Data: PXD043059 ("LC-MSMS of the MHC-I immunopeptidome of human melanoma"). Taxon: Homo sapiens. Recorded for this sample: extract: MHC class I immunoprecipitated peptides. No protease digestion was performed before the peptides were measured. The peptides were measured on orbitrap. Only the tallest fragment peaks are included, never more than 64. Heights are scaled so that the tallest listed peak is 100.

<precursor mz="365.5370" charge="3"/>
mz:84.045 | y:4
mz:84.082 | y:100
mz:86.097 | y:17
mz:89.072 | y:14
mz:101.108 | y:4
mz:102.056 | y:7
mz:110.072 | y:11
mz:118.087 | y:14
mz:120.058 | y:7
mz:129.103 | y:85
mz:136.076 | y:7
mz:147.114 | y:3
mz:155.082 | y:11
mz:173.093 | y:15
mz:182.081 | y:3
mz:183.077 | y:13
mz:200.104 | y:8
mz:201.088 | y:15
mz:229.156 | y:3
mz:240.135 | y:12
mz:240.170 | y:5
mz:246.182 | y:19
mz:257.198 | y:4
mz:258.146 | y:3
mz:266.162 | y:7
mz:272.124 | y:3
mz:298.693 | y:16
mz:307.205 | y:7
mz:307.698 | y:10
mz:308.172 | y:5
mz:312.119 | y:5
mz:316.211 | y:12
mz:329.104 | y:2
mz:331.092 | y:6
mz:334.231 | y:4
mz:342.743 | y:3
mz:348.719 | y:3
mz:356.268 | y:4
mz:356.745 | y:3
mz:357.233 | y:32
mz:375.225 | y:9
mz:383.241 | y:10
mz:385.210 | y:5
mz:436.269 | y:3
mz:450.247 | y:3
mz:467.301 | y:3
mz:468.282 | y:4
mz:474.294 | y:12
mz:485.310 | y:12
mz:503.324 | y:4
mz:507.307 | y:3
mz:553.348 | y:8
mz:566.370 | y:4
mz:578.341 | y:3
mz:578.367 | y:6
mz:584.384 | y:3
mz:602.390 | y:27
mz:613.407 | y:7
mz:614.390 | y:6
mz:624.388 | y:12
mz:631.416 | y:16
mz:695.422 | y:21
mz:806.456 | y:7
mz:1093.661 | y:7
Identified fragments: y1 +V (118.087), y2 +K (246.182), y3 +H (383.241), y5 +GL (553.348), y6 +A (624.388), y7 +A (695.422), b2 +AQ (200.104), y2-NH3 (229.156), y8-H2O (806.456), b2-NH3 (183.077), int. AEA (272.124), int. GLH (308.172), int. GLHK (436.269), E-H2O immonium (84.045), K-NH3 immonium (84.082), L/I immonium (86.097), K immonium (101.108), E immonium (102.056), H immonium (110.072)
Peptide: AQAEAAGLHKV
Certainty: very strong
Modifications: none
Chemical formula: C47H79N15O15
Mass error: +1.1 ppm
Bonds covered: 7 of 10
Protein match: DNA topoisomerase 2-beta (TOP2B, Q02880)
Residues: 999-1009
Organism: Homo sapiens
Order taken from the database: A1-Q2, A3-E4, G7-L8